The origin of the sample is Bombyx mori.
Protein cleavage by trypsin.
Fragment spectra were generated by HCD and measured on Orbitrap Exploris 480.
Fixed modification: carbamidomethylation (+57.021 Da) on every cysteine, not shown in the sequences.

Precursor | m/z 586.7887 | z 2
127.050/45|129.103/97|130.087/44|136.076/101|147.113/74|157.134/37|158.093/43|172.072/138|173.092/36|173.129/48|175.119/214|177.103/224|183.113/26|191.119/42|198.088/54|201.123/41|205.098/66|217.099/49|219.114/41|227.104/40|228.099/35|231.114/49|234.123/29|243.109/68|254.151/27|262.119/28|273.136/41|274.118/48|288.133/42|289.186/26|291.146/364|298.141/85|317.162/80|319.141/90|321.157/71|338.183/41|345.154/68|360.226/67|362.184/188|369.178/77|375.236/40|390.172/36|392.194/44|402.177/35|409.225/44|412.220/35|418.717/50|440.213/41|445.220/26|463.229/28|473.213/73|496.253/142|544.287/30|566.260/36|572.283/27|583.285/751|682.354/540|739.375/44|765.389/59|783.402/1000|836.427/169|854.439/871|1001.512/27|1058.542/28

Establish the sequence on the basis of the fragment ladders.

For precursor m/z 586.7887 and charge 2+: neutral mass 1171.563 Da.

We read the y series from the C-terminus, starting from water plus a proton (19.018):
y1 175.119: +156.101 = R
y2 338.183: +163.064 = Y
y3 409.225: +71.042 = A
y4 496.253: +87.028 = S
y5 583.285: +87.032 = S
y6 682.354: +99.069 = V
y7 783.402: +101.048 = T
y8 854.439: +71.037 = A
y9 1001.512: +147.073 = F
From the end of the y ladder to the whole peptide (MH+): 171.06 = a gap that may be G + N (this step gives no order)

In the b series, reading runs from the N-terminus and begins at a proton (1.007):
b 172.072: +171.065 = a gap that may be G + N (this step gives no order)
b 319.141: +147.069 = F

From these steps alone: [gap 171.065]FATVSSAYR.

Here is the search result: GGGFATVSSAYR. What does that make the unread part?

- GGG: calculated 171.064, observed 171.065
Total: 1171.562 Da calculated, 1171.563 Da from the precursor.

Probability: 0.99
Peak labels: immonium Y 136.08, y1-NH3 158.09, b3 172.07, int AT 173.09, int TV-CO 173.13, y1 175.12, int GF-CO 177.10, int TV-H2O 183.11, int FA-CO 191.12, int TV 201.12, int GF 205.10, int FA 219.11, int GGF 262.12, a4 291.15, b4 319.14, y2-NH3 321.16, y2 338.18, y3-NH3 392.19, y3 409.23, y8-H2O^2 418.72, b6-H2O 473.21, y4 496.25, y5-NH3 566.26, b7-H2O 572.28, y5 583.29, y6 682.35, y7-H2O 765.39, y7 783.40, y8-H2O 836.43, y8 854.44, y9 1001.51